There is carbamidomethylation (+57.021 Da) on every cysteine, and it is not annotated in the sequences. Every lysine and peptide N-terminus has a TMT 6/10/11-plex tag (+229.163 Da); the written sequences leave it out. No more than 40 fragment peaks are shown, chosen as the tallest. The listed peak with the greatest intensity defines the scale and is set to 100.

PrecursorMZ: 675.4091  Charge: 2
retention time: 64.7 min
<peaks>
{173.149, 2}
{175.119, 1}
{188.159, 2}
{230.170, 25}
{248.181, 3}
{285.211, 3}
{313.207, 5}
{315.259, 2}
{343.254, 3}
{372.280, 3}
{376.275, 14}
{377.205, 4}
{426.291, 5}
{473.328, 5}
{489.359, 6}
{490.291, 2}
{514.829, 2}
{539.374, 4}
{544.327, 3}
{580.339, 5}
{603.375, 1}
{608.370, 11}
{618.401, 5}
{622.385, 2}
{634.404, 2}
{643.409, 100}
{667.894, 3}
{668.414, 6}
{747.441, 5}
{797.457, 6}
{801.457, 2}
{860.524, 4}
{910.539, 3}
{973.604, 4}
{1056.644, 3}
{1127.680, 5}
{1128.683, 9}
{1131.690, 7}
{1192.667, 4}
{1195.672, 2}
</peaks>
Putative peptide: M[+15.9949]LLEEIK - very high
PTMs: oxidation on M1 | Molecular formula: C55[13C]8H110N10[15N]2O17S | Mass error: -0.4 ppm | Explained intensity: 69% | Neutral mass: 1348.804 Da
Fragment matches: y1 376.275, y2 489.359, y3 618.401, y4 747.441, y5 860.524, y6 973.604, b1 377.205, b2 490.291, b3 603.375, b2-CH4SO 426.291, b3-CH4SO 539.374, b4-CH4SO 668.414, b5-CH4SO 797.457, b6-CH4SO 910.539, p-CH4SO++ 643.409, whole tag 230.170

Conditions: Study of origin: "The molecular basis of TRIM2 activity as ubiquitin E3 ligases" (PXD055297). Species in the dataset: Homo sapiens and Mus musculus. Digested with trypsin. The data were collected using HCD fragmentation.